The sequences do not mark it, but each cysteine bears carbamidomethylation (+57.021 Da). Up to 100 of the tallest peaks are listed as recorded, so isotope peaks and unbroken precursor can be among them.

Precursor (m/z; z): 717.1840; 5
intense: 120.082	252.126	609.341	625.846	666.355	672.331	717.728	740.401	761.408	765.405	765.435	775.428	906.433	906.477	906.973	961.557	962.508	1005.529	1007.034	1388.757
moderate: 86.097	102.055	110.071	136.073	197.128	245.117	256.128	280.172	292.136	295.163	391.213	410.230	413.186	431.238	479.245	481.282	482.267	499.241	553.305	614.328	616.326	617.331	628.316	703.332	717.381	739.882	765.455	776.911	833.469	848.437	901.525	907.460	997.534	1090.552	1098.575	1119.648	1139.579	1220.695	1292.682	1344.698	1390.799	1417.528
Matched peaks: 609.341 y5; 666.355 y6; 765.435 y7; 961.557 y9; 481.282 y9 2+; 1119.648 y11; 1220.695 y12; 1388.757 y14; 625.846 b10 2+; 739.882 b12 2+; 775.428 b13 2+; 906.477 b15 2+; 1005.529 b17 2+; 617.331 b10-NH3 2+; 86.097 Imm-L/I; 110.071 Imm-H; 120.082 Imm-F; 906.973 b15 2+ isotope
Peptide call: RQRPIHLSFDIDAFDPTLAPATGTPVVGGLTYR, probability 90%
Modifications: none
Precursor mass error: +1.3 ppm
Intensity explained: 42%
Cleavages seen: 12 of 32
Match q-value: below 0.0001
From protein: Arginase-2, mitochondrial (ARG2, P78540)
Location: 242-274
Organism: Homo sapiens
Neutral mass: 3580.884 Da
Residues the ladder does not order: R1-D10, I11-D12, F14-D15, P16-T17, L18-A19, P20-A21, G23-T24, P25-V26, G29-R33

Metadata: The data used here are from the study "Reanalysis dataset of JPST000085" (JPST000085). Sample source (organism): Homo sapiens. Deep single-shot proteome profiling of a human induced pluripotent stem cell line using a two-meter monolithic silica C18 capillary column without prefractionation. There are no experimental groups; runs appear to be repeated analyses of three samples. Recorded for this sample: strain: 585A1 induced pluripotent stem cell line; material: cells. Proteins were subjected to digestion with trypsin. Instrument of acquisition: TripleTOF 5600.